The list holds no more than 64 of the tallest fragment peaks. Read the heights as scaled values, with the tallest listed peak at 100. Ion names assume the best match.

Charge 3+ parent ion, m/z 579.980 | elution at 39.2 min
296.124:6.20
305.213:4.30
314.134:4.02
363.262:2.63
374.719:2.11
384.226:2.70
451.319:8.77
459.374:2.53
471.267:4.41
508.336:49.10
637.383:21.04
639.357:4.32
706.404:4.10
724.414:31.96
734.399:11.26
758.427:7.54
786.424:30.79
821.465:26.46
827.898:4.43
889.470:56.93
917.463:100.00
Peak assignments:
* 296.124 = int PSE-H2O
* 305.213 = intact tag
* 314.134 = int PSE
* 451.319 = y1
* 471.267 = b4
* 508.336 = y2
* 637.383 = y3
* 639.357 = b6
* 706.404 = y4-H2O
* 724.414 = y4
* 758.427 = a7
* 786.424 = b7
* 821.465 = y5
* 889.470 = a8
* 917.463 = b8
Rank 1: LSNRPAFMPSEGK(+304.21) - 75% or ISNRPAFMPSEGK(+304.21) - 25%

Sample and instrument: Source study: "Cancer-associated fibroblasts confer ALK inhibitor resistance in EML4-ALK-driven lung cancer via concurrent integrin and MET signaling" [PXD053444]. Species: Homo sapiens. Sample details: run type: fraction series; extract: whole proteome (no phospho-enrichment); tmt channels: vehicle (DMSO) or ALK inhibitor (AL1), monoculture or coculture with fibroblasts, 4 replicates each; fraction: 13. Peptides were generated by digestion with trypsin. Mass spectrometer: Q Exactive.